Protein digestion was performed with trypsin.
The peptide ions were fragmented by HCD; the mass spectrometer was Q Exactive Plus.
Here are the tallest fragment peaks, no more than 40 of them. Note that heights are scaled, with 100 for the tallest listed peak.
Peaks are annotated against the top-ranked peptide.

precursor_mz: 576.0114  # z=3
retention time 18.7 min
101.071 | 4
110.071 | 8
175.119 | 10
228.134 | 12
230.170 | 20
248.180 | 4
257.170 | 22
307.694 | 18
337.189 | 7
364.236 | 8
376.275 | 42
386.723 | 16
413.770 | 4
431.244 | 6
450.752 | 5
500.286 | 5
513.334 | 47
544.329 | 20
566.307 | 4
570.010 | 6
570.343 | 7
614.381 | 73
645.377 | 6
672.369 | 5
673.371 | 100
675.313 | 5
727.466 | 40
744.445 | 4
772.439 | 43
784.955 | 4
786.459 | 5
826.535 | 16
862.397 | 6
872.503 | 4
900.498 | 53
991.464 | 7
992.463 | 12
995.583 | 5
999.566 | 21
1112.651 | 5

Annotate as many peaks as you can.
376.275 y1 | 513.334 y2 | 257.170 y2(2+) | 614.381 y3 | 307.694 y3(2+) | 727.466 y4 | 364.236 y4(2+) | 826.535 y5 | 413.770 y5(2+) | 431.244 b3 | 544.329 b4 | 673.371 b5 | 772.439 b6 | 900.498 b7 | 999.566 b8 | 1112.651 b9 | 645.377 a5 | 744.445 a6 | 872.503 a7 | 570.010 p-H2O(3+) | 570.343 p-NH3(3+) | 228.134 internal VQ | 101.071 imm. Q | 110.071 imm. H | 230.170 intact tag

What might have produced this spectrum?
(tmt)-SGGLEVQVITHK(tmt)
ID confidence: 0.99